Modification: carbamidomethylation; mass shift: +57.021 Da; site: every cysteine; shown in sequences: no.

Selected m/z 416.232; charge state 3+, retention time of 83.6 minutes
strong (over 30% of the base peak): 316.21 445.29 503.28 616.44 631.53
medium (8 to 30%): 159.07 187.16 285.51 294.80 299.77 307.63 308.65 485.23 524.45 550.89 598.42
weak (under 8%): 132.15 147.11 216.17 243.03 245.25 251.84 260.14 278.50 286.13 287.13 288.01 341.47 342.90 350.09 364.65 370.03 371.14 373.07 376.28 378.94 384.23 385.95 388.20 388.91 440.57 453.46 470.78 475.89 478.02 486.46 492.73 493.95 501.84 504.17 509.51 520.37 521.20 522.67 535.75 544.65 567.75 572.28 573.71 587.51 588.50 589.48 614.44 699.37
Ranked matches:
1. LMEELKDQLK: 0.95
Modified residues: none
Elemental formula: C54H95N13O18S
Monoisotopic mass: 1245.6639 Da
Share of listed intensity explained: 50%
Backbone bonds with an ion: 3 of 9
Taxon: Bos taurus
Neutral mass: 1245.674 Da
Explained peaks:
147.11,y1
631.53,y5
316.21,y5^2
245.25,b2
616.44,b5
550.89,b9^2
598.42,b5-18
299.77,b5-18^2
503.28,y4 or b4

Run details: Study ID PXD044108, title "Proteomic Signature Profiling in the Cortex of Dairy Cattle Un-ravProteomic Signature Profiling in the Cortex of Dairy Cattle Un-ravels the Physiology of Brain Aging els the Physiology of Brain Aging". Taxonomy: Bos taurus. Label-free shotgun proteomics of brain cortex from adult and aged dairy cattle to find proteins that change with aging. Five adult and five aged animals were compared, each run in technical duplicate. Sample details: material: brain cortex; health: healthy; treatment: adult (7-12 years). Proteolytic enzyme: trypsin. Spectra were acquired by CID fragmentation; the instrument was LTQ Orbitrap. Expect fragment mass errors of up to 0.5 m/z.